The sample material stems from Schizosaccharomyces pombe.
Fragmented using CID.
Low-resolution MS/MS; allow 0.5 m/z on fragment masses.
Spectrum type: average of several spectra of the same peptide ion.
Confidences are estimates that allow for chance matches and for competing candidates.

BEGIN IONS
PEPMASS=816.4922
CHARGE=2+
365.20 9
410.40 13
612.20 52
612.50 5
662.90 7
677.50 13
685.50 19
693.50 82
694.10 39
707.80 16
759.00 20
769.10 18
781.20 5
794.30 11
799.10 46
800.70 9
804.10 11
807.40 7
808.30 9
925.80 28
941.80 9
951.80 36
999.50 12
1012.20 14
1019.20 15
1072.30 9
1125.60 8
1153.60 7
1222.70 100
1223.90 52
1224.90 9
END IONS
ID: FVYPISPILLTLAGK
Confidence: probable
PTMs: none
Molecular formula: C81H130N16O19
Monoisotopic mass: 1630.9698 Da
Protein's organism: Schizosaccharomyces pombe
Identified fragments: b3 410.40 | y12(2+) 612.20 | y13(2+) 693.50 | precursor-H2O(2+) 807.40 | y9 925.80 | y11 or b10-H2O 1125.60 | y12 1222.70